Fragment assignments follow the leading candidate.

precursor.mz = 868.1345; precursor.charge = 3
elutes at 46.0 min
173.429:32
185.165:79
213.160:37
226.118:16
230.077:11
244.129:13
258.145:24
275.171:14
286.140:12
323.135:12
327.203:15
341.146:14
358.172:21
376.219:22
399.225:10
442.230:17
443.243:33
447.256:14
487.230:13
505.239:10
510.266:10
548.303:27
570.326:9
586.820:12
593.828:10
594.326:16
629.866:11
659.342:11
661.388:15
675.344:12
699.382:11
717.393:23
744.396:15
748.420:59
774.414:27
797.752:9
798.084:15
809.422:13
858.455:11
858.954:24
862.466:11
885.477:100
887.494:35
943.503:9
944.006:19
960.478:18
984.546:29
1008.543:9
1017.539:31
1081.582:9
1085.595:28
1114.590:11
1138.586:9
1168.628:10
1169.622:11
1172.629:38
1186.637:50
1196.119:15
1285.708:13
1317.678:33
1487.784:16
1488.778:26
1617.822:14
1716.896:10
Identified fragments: y8 at 885.477 | a2 at 185.165 | y7 at 748.420 | y11 at 1186.637 | b11 at 1172.629 | b2 at 213.160 | b8 at 887.494 | y12 at 1317.678 | y8++ at 443.243 | y9 at 984.546 | y10 at 1085.595 | b7 at 774.414 | y5 at 548.303 | y14 isotope at 1488.778 | y2-NH3 at 258.145 | b6 at 717.393 | y3 at 376.219 | internal-NDK at 358.172 | y18++ isotope at 944.006 | b4 at 442.230 | y14 at 1487.784 | b3 at 327.203 | y14++ at 744.396 | y6 at 661.388 | y4 at 447.256 | y2 at 275.171 | internal-DK at 244.129 | b12 at 1285.708 | internal-VEG at 286.140 | b11++ at 586.820 | y11-NH3 at 1169.622 | precursor-NH3+++ at 862.466 | internal-ND at 230.077 | y16++ at 858.455 | b6-H2O at 699.382 | y12++ at 659.342 | y11++ at 593.828 | internal-GIVE at 399.225 | y11-H2O at 1168.628 | internal-NDKF at 505.239 | b5 at 570.326 | y18++ at 943.503
Ranking:
#1 VINDKFGIVEGLMTTVHSITATQK [very strong, 99%]
Modifications: none
Chemical formula: C115H192N30O36S
Error: -0.7 ppm
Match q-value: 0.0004
From protein: Glyceraldehyde-3-phosphate dehydrogenase (A3FMH0)

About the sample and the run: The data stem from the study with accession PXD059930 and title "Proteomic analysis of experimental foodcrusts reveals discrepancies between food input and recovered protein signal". Digest: trypsin. The measurements used Orbitrap Fusion as the mass spectrometer and HCD for fragmentation.